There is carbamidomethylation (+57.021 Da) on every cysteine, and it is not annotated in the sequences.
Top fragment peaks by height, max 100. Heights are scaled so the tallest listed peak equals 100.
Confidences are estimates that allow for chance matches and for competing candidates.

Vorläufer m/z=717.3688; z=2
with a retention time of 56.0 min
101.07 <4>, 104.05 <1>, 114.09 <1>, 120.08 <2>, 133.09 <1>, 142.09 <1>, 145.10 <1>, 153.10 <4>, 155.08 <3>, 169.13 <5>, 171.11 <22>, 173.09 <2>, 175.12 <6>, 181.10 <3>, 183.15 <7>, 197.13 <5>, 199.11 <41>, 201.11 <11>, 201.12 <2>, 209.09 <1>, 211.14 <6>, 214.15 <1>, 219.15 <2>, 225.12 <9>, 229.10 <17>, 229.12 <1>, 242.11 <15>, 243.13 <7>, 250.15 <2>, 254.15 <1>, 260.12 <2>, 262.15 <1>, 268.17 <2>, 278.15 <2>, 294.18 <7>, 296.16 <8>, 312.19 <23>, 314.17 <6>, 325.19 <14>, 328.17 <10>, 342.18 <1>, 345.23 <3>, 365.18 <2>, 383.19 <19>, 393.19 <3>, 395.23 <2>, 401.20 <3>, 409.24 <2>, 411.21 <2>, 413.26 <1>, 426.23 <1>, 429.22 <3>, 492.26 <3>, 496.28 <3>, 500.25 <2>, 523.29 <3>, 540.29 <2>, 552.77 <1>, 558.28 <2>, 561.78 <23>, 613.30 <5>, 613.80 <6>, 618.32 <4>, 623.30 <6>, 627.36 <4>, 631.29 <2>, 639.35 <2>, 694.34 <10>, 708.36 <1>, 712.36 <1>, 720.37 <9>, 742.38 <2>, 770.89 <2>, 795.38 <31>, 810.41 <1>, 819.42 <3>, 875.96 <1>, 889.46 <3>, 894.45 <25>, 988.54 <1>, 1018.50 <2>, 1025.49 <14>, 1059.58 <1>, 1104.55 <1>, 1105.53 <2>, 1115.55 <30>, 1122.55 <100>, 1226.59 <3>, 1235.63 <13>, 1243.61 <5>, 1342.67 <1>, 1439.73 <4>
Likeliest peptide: TPLPMVTAMVMSR [0.99]
Chemical formula: C61H108N16O17S3
Error: -0.7 ppm
Bond coverage: 11 of 12
Protein match: Nitrate import ATP-binding protein NrtC (nrtC, P73450)
Residues: 354-366
Precursor neutral mass: 1432.723 Da
Order taken from the database: T1-P2
Ions assigned:
104.05 imm. M
145.10 internal TA-CO
155.08 internal TA-H2O
171.11 a2
173.09 internal TA
175.12 y1
181.10 b2-H2O
183.15 internal PL-CO
199.11 b2
201.11 internal PM-CO
201.12 internal VT
211.14 internal PL
229.10 internal PM
262.15 y2
294.18 b3-H2O
312.19 b3
328.17 internal PMV
342.18 internal LPM
393.19 y3
409.24 b4
429.22 internal PMVT
492.26 y4
500.25 internal PMVTA
540.29 b5
552.77 y10-H2O++
561.78 y10++
618.32 y11++
623.30 y5
631.29 internal PMVTAM
639.35 b6
694.34 y6
708.36 precursor-H2O++
795.38 y7
894.45 y8
1025.49 y9
1104.55 y10-H2O
1105.53 y10-NH3
1122.55 y10
1235.63 y11

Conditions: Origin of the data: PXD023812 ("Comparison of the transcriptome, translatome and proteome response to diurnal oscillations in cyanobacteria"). Sample: Synechocystis sp. PCC 6803 substr. GT-I. The sample: strain: PCC 6803 substrain GT-I; material: cells; medium: BG-11; setting: turbidostat photobioreactor, artificial day-night light regime, 7% CO2. Enzymatic digestion was performed using trypsin. Fragmentation by HCD; spectra measured on Q Exactive HF.